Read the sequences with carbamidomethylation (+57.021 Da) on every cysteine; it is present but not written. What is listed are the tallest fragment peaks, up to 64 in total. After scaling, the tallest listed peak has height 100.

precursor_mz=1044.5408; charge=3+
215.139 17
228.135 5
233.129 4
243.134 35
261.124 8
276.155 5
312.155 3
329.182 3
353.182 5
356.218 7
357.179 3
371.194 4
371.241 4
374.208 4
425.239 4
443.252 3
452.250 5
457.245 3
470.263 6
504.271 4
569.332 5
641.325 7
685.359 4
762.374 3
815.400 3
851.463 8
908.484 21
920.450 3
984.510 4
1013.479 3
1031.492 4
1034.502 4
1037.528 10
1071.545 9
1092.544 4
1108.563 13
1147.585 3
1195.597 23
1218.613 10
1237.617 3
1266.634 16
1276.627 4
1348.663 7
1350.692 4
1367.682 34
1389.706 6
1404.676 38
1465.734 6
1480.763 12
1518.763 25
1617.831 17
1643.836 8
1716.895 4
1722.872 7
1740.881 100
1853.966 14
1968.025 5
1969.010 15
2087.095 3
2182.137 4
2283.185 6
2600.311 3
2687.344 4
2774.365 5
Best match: IELSSSTETTINLPYITASAEGPLHLDEK with an M+2 precursor
Conf.: 0.99
Formula: C137H221N33O50
Calculated mass: 3128.5765 Da
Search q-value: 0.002
Protein: Chaperone protein DnaK (dnaK1, A0ABY3Z805)
Position in protein: 241-269
Organism: Streptomyces rimosus
Fragment assignments:
215.139 17 a2
228.135 5 IN internal
233.129 4 PY-CO internal
243.134 35 b2
261.124 8 PY internal
276.155 5 y2
312.155 3 ?
329.182 3 TIN internal
353.182 5 ?
356.218 7 b3
357.179 3 ?
371.194 4 ?
371.241 4 ?
374.208 4 LPY internal
425.239 4 b4-H2O
443.252 3 b4
452.250 5 ?
457.245 3 ?
470.263 6 ?
504.271 4 y4
569.332 5 ?
641.325 7 y5
685.359 4 ?
762.374 3 ?
815.400 3 ?
851.463 8 y7
908.484 21 y8
920.450 3 ?
984.510 4 y18^2
1013.479 3 ?
1031.492 4 b10-H2O
1034.502 4 ?
1037.528 10 y9
1071.545 9 ?
1092.544 4 ?
1108.563 13 y10
1147.585 3 ?
1195.597 23 y11
1218.613 10 ?
1237.617 3 ?
1266.634 16 y12
1276.627 4 b12
1348.663 7 ?
1350.692 4 ?
1367.682 34 y13
1389.706 6 b13
1404.676 38 ?
1465.734 6 ?
1480.763 12 y14
1518.763 25 ?
1617.831 17 ?
1643.836 8 y15
1716.895 4 ?
1722.872 7 y16-H2O
1740.881 100 y16
1853.966 14 y17
1968.025 5 y18
1969.010 15 ?
2087.095 3 ?
2182.137 4 y20
2283.185 6 y21
2600.311 3 y24
2687.344 4 y25
2774.365 5 y26

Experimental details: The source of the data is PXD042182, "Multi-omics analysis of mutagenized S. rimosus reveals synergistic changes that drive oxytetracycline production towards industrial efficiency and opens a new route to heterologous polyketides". In terms of species, the sample is from Streptomyces rimosus subsp. rimosus. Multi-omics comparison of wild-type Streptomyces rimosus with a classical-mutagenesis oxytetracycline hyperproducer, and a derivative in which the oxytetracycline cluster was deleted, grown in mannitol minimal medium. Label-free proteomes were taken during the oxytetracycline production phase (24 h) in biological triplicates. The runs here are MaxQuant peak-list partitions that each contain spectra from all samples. Digestion enzyme: trypsin. Which instrument? Q Exactive HF. Note that fragments of known charge are reported as if singly charged.